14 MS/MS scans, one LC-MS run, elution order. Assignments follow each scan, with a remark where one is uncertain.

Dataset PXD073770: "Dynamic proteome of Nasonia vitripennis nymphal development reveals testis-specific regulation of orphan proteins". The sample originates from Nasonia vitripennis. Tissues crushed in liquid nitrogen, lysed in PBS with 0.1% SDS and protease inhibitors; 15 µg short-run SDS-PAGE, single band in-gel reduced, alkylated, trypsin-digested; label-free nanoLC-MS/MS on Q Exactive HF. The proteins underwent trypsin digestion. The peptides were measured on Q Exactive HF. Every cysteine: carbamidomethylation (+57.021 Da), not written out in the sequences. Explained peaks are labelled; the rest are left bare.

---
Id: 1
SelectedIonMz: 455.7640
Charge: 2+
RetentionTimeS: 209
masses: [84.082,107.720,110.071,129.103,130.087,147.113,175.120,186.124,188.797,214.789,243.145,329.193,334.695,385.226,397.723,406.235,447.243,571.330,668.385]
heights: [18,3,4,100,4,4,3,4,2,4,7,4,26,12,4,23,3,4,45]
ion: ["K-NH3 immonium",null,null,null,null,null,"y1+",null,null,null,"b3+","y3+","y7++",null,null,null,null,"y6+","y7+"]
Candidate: GGKPGGKPGR (confidence 85%)

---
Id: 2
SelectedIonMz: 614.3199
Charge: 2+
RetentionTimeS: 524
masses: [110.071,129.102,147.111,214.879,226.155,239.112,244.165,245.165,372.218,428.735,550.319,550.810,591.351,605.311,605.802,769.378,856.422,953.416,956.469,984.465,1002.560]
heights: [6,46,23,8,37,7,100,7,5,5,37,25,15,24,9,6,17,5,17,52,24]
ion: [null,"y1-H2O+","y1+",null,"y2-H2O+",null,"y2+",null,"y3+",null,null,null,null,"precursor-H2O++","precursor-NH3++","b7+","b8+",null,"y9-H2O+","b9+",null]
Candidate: RPVEEASSQPK (confidence 90%)

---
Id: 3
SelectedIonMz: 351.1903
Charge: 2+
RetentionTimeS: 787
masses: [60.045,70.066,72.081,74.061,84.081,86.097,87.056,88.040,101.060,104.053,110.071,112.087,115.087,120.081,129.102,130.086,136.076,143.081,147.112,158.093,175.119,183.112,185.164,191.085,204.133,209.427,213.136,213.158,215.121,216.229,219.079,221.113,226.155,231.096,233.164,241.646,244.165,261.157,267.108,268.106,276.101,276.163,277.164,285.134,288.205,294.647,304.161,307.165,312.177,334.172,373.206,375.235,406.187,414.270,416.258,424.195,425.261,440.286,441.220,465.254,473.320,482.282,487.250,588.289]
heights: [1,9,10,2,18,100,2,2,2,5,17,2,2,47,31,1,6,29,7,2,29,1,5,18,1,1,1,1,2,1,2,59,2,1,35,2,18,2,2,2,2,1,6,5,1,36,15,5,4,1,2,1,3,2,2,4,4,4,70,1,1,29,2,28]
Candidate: no peptide assigned

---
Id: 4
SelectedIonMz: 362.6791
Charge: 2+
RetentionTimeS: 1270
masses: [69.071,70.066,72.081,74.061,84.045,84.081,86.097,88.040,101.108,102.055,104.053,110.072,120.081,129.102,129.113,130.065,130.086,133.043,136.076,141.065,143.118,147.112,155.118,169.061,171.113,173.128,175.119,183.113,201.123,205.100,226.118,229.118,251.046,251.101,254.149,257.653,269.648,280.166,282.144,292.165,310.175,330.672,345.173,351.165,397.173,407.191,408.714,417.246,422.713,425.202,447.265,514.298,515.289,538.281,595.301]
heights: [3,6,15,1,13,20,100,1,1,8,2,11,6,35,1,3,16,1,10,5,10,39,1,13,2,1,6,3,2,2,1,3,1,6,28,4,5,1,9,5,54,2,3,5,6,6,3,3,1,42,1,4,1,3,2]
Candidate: no peptide assigned

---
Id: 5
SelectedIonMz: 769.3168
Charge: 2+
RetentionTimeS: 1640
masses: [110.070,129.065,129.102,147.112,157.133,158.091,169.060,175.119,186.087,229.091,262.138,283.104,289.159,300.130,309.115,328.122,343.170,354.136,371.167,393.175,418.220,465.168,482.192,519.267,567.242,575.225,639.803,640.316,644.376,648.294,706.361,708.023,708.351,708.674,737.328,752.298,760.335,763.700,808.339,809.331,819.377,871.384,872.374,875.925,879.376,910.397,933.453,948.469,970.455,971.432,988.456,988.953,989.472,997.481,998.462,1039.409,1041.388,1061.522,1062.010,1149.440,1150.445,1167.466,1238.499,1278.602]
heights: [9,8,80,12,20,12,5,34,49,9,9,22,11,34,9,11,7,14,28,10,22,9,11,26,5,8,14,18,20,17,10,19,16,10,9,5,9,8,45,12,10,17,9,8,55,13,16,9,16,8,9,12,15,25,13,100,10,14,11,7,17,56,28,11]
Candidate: no peptide assigned

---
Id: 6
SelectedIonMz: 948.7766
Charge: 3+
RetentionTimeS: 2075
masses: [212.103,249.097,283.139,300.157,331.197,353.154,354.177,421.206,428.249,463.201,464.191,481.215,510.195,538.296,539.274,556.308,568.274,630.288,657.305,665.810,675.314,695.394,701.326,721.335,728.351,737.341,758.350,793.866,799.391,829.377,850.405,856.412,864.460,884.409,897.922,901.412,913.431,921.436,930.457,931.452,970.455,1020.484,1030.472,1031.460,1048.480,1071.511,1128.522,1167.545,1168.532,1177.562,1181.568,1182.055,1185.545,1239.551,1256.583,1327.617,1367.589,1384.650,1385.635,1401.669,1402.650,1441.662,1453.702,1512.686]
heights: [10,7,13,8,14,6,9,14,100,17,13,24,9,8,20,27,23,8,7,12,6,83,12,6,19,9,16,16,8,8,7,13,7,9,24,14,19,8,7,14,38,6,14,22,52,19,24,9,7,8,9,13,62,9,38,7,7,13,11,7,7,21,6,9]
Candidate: not identified
Some peaks fit a peptide that may have been co-isolated: QHSQPPPEFPGGAAGGAAGGTGGGAGDQPPSK [z=3] - 331.197 -> y3+; 428.249 -> y4+; 481.215 -> b4+; 556.308 -> y5+; 799.391 -> y8+; 856.412 -> y9+; 901.412 -> b8+; 913.431 -> y10+; 970.455 -> y11+; 1048.480 -> b9+; 1071.511 -> y12+; 1128.522 -> y13+; 1185.545 -> y14+; 1256.583 -> y15+; 1327.617 -> y16+; 1384.650 -> y17+; 1441.662 -> y18+

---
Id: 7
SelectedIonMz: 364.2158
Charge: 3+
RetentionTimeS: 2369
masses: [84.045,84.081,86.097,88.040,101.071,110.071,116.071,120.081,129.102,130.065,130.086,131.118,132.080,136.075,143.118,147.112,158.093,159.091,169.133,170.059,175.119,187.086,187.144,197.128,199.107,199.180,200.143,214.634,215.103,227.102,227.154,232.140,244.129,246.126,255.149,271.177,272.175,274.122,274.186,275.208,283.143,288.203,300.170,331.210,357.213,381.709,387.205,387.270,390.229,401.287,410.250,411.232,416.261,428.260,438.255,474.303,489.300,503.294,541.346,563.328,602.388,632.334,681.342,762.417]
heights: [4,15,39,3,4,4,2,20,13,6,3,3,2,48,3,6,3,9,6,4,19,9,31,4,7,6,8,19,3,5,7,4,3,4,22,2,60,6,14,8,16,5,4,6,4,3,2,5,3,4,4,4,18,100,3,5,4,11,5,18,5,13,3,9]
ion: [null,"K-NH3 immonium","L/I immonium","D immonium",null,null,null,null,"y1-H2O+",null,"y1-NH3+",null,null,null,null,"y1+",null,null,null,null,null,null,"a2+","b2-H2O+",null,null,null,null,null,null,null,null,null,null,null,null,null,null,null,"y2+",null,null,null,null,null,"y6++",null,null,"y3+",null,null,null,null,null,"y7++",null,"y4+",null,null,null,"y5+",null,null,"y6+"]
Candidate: TLICLVDKK with an M+1 precursor (confidence 90%)

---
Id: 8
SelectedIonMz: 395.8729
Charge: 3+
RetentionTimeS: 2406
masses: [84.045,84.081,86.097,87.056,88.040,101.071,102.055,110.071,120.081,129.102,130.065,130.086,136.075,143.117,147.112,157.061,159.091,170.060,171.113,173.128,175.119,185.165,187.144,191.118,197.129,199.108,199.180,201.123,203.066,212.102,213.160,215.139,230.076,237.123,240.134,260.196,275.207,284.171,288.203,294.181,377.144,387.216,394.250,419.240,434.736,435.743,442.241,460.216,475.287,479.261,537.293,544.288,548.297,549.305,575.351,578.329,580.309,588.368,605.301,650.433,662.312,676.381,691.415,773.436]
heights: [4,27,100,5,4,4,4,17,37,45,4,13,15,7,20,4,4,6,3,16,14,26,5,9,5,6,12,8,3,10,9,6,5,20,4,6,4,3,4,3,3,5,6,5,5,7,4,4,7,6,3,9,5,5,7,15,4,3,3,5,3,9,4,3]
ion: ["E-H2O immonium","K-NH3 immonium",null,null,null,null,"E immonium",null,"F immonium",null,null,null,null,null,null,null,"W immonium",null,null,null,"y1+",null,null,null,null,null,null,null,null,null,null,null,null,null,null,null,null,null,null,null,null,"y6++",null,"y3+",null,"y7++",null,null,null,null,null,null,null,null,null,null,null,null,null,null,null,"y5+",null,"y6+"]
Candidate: WEPPEKPFR (confidence 70%)

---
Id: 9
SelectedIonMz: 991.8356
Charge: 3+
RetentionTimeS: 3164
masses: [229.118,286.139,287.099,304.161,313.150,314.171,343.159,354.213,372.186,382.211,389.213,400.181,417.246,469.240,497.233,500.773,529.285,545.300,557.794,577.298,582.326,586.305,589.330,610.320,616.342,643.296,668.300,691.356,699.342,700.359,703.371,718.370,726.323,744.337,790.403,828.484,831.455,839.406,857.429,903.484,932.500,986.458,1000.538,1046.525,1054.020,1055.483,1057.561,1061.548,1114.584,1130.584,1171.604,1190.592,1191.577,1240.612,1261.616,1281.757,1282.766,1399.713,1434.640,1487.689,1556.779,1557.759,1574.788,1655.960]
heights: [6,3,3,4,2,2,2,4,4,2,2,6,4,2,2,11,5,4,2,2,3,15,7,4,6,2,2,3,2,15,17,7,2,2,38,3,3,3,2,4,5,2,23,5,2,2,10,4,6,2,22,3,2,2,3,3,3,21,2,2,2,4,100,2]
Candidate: unassigned

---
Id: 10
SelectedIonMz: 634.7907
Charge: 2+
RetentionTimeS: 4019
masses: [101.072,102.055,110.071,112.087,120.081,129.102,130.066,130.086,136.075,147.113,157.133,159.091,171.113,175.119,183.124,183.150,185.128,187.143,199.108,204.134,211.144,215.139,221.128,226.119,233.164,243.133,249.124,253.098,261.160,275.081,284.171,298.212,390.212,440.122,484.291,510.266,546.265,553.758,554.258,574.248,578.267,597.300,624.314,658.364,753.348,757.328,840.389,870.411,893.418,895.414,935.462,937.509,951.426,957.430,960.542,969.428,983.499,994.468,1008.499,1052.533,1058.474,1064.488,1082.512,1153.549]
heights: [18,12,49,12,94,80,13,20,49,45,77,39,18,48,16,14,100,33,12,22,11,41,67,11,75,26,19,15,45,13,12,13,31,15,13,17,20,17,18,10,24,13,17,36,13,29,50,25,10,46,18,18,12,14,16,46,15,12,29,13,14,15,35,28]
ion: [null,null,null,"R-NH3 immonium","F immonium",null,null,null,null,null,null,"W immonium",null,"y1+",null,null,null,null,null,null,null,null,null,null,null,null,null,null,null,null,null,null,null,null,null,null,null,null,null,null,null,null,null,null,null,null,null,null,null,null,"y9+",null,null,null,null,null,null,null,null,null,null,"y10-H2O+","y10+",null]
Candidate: WM(ox)AGDFLAADR (confidence 35%)
Probable second peptide in the scan: IAIESESFWGK [z=2] - 147.113 -> y1+; 185.128 -> b2+; 204.134 -> y2+; 298.212 -> b3+; 390.212 -> y3+; 624.314 -> y5+; 840.389 -> y7+; 969.428 -> y8+; 1153.549 -> y10+

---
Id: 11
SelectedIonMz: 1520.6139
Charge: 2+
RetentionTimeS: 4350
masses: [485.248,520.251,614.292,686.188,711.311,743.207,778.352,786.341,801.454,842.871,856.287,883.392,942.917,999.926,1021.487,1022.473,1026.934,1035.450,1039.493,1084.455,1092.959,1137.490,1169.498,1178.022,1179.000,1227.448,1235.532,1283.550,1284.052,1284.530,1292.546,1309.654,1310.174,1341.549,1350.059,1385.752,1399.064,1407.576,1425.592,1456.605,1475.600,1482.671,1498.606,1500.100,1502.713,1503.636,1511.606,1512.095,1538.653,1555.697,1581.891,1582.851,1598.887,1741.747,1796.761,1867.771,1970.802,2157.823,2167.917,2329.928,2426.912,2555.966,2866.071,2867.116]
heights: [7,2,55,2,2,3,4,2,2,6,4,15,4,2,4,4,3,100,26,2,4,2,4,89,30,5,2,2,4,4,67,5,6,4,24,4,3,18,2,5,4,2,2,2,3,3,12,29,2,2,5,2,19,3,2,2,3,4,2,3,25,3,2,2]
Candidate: no peptide assigned

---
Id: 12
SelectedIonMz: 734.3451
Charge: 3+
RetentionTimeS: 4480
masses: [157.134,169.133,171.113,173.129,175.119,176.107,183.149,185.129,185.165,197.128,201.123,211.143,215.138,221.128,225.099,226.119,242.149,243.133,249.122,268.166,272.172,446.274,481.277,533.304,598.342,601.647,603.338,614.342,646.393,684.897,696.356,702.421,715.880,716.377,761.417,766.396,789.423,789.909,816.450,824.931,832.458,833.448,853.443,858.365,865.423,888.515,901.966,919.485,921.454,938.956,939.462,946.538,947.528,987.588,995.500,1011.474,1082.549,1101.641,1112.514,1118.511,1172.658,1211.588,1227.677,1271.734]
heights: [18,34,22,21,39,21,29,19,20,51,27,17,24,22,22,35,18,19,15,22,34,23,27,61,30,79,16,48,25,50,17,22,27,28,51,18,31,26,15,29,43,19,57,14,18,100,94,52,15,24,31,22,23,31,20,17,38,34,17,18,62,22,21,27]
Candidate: no confident match

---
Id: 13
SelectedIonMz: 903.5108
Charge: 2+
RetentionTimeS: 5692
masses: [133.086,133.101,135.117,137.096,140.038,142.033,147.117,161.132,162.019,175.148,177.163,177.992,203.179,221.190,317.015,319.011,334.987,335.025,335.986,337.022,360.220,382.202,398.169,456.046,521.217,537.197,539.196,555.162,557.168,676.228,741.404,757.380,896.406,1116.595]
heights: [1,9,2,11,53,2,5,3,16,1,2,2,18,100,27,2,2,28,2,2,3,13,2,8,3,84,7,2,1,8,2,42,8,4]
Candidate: KLFDTLPNLLSGVNFK (confidence 35%)

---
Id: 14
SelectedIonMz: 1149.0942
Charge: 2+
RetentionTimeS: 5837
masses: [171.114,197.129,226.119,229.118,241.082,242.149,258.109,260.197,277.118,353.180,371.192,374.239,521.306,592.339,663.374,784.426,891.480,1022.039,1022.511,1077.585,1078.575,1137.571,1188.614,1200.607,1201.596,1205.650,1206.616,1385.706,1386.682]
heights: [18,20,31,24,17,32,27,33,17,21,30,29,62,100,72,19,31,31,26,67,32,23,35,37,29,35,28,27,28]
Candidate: no peptide assigned